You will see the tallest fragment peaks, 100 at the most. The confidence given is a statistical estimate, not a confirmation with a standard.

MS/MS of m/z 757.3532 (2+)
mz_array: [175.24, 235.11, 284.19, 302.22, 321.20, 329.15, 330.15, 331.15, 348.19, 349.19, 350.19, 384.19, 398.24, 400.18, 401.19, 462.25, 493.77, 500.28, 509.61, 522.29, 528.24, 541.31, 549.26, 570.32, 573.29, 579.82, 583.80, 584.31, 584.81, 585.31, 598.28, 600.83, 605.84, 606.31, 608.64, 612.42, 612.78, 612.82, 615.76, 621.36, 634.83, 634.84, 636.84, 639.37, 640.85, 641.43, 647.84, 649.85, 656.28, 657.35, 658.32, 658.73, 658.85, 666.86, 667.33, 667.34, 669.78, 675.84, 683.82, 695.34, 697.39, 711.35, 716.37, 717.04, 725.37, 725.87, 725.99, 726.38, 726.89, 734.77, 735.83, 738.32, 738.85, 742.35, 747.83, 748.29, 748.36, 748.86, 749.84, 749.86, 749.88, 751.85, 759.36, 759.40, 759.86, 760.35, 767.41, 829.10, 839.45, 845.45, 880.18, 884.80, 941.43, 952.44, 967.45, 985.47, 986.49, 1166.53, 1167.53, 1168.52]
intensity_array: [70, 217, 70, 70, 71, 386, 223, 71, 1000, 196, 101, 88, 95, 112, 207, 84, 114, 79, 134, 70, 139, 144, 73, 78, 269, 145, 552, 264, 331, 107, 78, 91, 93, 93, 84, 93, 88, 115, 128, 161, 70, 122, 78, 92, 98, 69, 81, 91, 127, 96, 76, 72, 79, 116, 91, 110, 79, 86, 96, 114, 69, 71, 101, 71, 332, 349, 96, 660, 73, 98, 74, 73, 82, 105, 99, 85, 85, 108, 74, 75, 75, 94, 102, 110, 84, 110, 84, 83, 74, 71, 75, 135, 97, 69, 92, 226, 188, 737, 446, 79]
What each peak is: 329.15 = y2, 400.18 = y3, 528.24 = y4, 941.43 = y8, 1166.53 = y10, 583.80 = y10^2, 683.82 = y12^2, 235.11 = b2, 348.19 = b3, 573.29 = b5, 759.40 = b7, 738.32 = y6-NH3, 742.35 = b7-NH3, 748.29 = p-H2O^2, 1167.53 = y10+i
Best hit: M(+15.99)SLPQGEKVQAM(+15.99)Y (firm, 99%)
Chemical formula: C64H104N16O22S2; Calculated mass: 1512.6953 Da; Matched intensity: 31%; Backbone bonds with an ion: 8 of 12; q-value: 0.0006; Measured neutral mass: 1512.692 Da; Order taken from the database: P4-Q5, G6-E7, K8-V9, M12-Y13

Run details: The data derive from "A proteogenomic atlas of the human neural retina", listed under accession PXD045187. The specimen is from Homo sapiens. The sample: material: neural retina; clinical group: healthy (no visual impairment). The proteins underwent chymotrypsin digestion. Acquisition was done on timsTOF Pro 2. Fragment tolerance: 0.5 m/z.